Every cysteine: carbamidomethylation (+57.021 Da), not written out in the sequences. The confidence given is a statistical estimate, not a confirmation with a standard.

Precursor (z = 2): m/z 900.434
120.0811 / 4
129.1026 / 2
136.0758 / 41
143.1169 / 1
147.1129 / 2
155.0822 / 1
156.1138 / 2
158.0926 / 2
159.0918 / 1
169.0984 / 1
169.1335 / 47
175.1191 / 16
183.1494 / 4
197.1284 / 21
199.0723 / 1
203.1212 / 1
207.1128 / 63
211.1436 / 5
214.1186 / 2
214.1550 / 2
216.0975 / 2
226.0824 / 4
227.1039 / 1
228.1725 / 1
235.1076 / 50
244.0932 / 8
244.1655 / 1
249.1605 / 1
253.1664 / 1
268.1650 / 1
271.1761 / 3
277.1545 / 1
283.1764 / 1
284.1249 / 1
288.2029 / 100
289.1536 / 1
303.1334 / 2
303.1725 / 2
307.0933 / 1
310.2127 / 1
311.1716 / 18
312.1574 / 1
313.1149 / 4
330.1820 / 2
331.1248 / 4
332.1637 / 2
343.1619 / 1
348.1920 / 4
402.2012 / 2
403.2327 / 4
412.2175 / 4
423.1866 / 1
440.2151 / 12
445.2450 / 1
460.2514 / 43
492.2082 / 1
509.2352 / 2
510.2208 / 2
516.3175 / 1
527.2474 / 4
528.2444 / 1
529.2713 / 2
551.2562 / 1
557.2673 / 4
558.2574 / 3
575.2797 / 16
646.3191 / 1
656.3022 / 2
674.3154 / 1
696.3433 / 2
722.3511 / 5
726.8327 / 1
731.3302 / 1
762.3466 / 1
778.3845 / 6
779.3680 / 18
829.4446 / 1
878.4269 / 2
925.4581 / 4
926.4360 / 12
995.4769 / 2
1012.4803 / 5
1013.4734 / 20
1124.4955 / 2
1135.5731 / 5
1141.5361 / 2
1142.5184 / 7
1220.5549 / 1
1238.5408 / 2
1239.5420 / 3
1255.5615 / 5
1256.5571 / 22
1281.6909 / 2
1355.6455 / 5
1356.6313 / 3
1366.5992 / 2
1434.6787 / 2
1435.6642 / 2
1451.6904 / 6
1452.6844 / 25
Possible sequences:
#1 AYLPVNESFGFN[Deamidated]GDLR 99%
PTMs: deamidation on N12 | Bonds covered: 14 of 15 | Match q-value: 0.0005 | From protein: Elongation factor 2 (COT3, A0A8H4IDG8)
Labelled peaks:
- 175.1191: y1+
- 288.2029: y2+
- 403.2327: y3+
- 460.2514: y4+
- 575.2797: y5+
- 722.3511: y6+
- 779.3680: y7+
- 926.4360: y8+
- 1013.4734: y9+
- 1142.5184: y10+
- 1256.5571: y11+
- 1452.6844: y13+
- 235.1076: b2+
- 348.1920: b3+
- 445.2450: b4+
- 158.0926: y1-NH3+
- 271.1761: y2-NH3+
- 557.2673: y5-H2O+
- 558.2574: y5-NH3+
- 762.3466: y7-NH3+
- 1124.4955: y10-H2O+
- 1238.5408: y11-H2O+
- 1434.6787: y13-H2O+
- 1435.6642: y13-NH3+
- 330.1820: b3-H2O+
- 207.1128: a2+
- 169.1335: int. PV-CO
- 183.1494: int. LP-CO
- 197.1284: int. PV
- 211.1436: int. LP
- 214.1186: int. VN
- 216.0975: int. NE-CO
- 226.0824: int. NE-H2O
- 244.0932: int. NE
- 249.1605: int. YL-CO
- 277.1545: int. YL
- 310.2127: int. LPV
- 311.1716: int. PVN
- 313.1149: int. NES-H2O
- 331.1248: int. NES
- 343.1619: int. VNE
- 440.2151: int. PVNE
- 527.2474: int. PVNES
- 674.3154: int. PVNESF
- 120.0811: imm. F
- 136.0758: imm. Y

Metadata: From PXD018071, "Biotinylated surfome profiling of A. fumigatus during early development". The sample was sourced from Aspergillus fumigatus CEA10. Digestion enzyme: trypsin. Instrument of acquisition: Q Exactive HF.